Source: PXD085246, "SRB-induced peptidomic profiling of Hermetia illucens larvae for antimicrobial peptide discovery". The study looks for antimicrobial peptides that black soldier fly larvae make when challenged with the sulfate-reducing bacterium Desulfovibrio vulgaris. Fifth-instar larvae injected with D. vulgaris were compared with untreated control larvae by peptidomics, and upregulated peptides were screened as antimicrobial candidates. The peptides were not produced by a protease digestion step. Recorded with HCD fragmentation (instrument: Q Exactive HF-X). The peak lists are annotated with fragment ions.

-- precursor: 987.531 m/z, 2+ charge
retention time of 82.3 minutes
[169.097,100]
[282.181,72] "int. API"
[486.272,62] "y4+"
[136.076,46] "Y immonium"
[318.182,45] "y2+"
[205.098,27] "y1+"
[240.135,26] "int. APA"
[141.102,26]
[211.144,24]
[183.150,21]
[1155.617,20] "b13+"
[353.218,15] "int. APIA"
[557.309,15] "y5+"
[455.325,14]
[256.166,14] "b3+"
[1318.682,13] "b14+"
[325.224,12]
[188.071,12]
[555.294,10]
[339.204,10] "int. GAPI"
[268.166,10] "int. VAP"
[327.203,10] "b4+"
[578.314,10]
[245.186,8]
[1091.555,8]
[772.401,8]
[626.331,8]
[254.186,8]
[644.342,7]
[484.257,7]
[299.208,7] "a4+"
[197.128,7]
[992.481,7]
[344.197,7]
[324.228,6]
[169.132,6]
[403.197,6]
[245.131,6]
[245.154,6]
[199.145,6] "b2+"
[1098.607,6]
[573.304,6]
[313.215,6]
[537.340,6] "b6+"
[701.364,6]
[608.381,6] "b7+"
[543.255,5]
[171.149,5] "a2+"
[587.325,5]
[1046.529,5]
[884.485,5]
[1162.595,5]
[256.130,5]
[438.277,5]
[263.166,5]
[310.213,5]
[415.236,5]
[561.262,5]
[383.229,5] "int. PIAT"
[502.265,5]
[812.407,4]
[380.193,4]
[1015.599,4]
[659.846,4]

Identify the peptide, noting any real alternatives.
VVGAPIATGFNAGYVAPALW (99%)

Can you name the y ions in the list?
y1, y2, y4 and y5.

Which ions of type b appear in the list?
b2, b3, b4, b6, b7, b13 and b14.